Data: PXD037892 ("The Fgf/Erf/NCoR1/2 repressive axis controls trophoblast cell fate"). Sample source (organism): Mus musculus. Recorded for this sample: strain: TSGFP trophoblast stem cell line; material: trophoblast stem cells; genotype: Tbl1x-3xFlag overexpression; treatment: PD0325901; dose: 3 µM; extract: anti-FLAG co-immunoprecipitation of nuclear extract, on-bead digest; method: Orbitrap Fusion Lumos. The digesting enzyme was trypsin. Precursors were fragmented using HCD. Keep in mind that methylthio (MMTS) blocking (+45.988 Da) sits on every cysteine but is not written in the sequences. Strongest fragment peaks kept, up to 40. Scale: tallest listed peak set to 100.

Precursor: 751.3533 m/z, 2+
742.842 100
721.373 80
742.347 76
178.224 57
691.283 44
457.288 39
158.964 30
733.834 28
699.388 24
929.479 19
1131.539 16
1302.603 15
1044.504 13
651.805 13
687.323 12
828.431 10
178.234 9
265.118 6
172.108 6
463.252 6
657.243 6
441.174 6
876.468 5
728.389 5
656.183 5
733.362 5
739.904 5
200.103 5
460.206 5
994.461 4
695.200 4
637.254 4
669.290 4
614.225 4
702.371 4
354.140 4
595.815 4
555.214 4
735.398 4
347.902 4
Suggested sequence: QAGNSDTEGGQPGRK
Probability: 99%
Modifications: none | Formula: C58H96N22O25 | Neutral mass: 1500.692 Da | Peptide ends: one end was not made by the enzyme | Order taken from the database: G3-N4, G9-Q11, P12-K15
Peaks accounted for: a2 = 172.108; b2 = 200.103; b4-NH3 = 354.140; b5-NH3 = 441.174; y4 = 457.288; b6-H2O = 555.214; y13++ = 651.805; b7-NH3 = 657.243; b14-H2O++ = 669.290; y14++ = 687.323; y7 = 699.388; p-H2O++ = 742.347; p-NH3++ = 742.842; y8 = 828.431; y9 = 929.479; y10 = 1044.504; y11 = 1131.539; y13 = 1302.603